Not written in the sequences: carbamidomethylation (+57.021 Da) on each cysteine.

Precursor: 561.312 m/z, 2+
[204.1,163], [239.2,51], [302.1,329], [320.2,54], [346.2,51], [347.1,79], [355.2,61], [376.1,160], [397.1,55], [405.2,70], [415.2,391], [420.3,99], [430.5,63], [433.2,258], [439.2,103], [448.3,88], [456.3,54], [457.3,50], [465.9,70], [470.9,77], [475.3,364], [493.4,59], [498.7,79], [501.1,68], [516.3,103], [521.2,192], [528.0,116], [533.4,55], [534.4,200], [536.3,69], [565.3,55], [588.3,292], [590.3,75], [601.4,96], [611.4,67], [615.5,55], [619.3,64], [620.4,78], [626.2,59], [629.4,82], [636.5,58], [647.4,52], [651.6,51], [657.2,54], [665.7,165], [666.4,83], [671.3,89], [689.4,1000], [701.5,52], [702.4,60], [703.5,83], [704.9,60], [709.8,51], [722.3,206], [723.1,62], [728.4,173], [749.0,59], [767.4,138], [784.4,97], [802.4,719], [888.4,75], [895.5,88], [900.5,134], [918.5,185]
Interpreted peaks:
204.1,y2
302.1,b2-H2O
320.2,b2
376.1,y4
405.2,a3
415.2,b3-H2O
433.2,b3
465.9,y9++
475.3,y5
516.3,b4-H2O
534.4,b4
588.3,y6
629.4,b5-H2O
647.4,b5
689.4,y7
728.4,b6-H2O
784.4,y8-H2O
802.4,y8
900.5,b8-H2O
918.5,b8
Peptide call: [Formyl]-YKLTIVGDGK [favoured, 65%]; alternatively YK[Formyl]LTIVGDGK [outside chance, 20%]
Localization is not certain.

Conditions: Species in the dataset: Mus musculus and Rattus norvegicus. Brain membranes solubilized in ComplexioLyte buffers, immunoprecipitated, run briefly on SDS-PAGE, silver-stained lanes cut into 2-3 sections, in-gel trypsin digestion; nanoLC C18 acetic acid/acetonitrile gradient, Orbitrap Elite positive mode, top-10 CID. The sample: method: Orbitrap Elite, nanoLC-MS/MS, CID top-10, positive; genotype: wild type; treatment: affinity purification with anti-GluA1-4 antibody mix. Peptides were generated by digestion with trypsin. Fragmentation was done with CID. The fragment scans are low resolution (about ±0.5 m/z).